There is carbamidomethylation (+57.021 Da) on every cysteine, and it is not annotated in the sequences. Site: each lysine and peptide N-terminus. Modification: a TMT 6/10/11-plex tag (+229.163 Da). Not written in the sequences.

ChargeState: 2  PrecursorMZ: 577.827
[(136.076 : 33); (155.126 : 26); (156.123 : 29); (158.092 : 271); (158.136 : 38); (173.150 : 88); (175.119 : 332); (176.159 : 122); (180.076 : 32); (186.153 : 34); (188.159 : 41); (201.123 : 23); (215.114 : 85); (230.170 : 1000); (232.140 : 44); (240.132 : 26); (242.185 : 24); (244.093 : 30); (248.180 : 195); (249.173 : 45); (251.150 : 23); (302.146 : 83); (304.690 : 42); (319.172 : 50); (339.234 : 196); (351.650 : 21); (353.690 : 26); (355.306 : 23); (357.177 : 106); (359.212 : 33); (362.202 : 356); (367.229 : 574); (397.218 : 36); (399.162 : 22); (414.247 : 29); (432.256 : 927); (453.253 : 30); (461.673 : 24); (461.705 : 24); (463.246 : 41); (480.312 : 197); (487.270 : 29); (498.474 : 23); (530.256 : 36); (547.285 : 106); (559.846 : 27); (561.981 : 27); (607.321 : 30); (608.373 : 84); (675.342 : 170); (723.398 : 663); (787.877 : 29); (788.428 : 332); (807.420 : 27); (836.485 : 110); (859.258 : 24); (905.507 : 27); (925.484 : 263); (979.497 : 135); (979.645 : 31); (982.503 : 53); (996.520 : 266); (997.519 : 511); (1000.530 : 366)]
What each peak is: 175.119 [y1 +R]; 232.140 [y2 +G]; 319.172 [y3 +S]; 432.256 [y4 +L]; 547.285 [y5 +D]; 675.342 [y6 +Q]; 788.428 [y7 +L]; 367.229 [b1 +H]; 480.312 [b2 +L]; 608.373 [b3 +Q]; 723.398 [b4 +D]; 362.202 [b4 2+]; 836.485 [b5 +L]; 158.092 [y1-NH3]; 215.114 [y2-NH3]; 302.146 [y3-NH3]; 414.247 [y4-H2O]; 530.256 [y5-NH3]; 353.690 [b4-NH3 2+]; 905.507 [b6-H2O]; 453.253 [b6-H2O 2+]; 339.234 [a1]; 201.123 [int. LS]; 244.093 [int. QD]; 357.177 [int. LQD]; 230.170 [intact tag]
Rank 1: HLQDLSGR - 0.99
PTMs: only the fixed ones | Calculated monoisotopic mass: 1153.6407 Da | Matched intensity: 67% | Backbone bonds with an ion: 7 of 7 | Source protein: Alpha-2-macroglobulin receptor-associated protein (LRPAP1, P30533) | Order not shown by the fragments: none

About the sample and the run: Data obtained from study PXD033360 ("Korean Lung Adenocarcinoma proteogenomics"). Taxon: Homo sapiens. Conditions of this sample: material: lung tissue; clinical group: never-smoker lung adenocarcinoma without EGFR or ALK alteration; extract: tryptic peptides, high-pH reversed-phase fraction, global proteome; fraction: 12. Digestion enzyme: trypsin. Spectra were acquired by HCD fragmentation; the instrument was Q Exactive.